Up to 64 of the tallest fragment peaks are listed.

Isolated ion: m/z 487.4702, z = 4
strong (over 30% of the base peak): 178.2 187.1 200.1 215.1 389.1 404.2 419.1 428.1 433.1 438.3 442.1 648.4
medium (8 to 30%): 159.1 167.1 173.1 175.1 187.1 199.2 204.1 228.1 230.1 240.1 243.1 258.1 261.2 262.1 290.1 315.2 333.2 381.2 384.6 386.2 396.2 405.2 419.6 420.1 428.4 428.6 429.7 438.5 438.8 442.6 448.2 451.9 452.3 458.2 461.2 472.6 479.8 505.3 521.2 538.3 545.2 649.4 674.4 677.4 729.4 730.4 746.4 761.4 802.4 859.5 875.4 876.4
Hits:
* DNQ(deam)KIFAGLIT(ph)VHS(ph)N(deam)K (prob. 35%)
* DNQ(deam)KIFAGLIT(ph)VHS(ph)NK with an M+1 precursor (prob. 25%)
* DN(deam)Q(deam)KIFAGLIT(ph)VHS(ph)NK (prob. 15%)
* DNQKIFAGLIT(ph)VHS(ph)N(deam)K with an M+1 precursor (prob. 10%)
Observed mass: 1945.852 Da
Peak identities (first sequence): 215.1 = y3^2, 674.4 = y11^2, 859.5 = y14^2, 230.1 = b2, 875.4 = b8, 438.3 = b8^2, 729.4 = b6-18

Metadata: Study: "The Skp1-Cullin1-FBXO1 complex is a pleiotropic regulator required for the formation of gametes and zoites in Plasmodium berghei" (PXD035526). The specimen is from Plasmodium berghei anka. Formaldehyde-fixed parasites lysed in RIPA, anti-HA magnetic bead immunoprecipitation, on-bead urea reduction/alkylation and trypsin digestion, C18 desalting; nanoLC-ESI-MS/MS DDA on Q Exactive Plus or Orbitrap Fusion Lumos, 90 min C18 gradient. Sample conditions: strain: ANKA; extract: anti-HA co-immunoprecipitation. Fragment masses are of low resolution, good to about 0.5 m/z.